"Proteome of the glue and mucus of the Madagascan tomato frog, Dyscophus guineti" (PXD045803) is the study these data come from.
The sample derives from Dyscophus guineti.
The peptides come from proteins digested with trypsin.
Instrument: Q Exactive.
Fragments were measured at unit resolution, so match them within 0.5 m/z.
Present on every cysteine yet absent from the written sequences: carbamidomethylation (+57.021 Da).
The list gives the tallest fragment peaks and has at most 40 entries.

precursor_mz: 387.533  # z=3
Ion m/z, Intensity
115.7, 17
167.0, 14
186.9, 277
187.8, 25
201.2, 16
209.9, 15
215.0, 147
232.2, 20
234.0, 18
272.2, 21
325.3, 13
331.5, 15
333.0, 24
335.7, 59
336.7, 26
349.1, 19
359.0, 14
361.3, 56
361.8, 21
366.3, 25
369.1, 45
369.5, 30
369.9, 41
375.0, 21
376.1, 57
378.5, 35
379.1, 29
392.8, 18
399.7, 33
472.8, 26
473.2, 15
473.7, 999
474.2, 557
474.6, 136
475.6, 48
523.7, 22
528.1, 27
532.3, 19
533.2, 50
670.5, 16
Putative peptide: DVYLHFNPR, very high
Formula: C54H77N15O14
Backbone bonds with an ion: 4 of 8
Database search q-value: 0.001
Peak assignments: 186.9 (a2); 215.0 (b2); 272.2 (y2); 335.7 (y5++); 369.1 (y3-NH3); 473.7 (y7++); 533.2 (y4)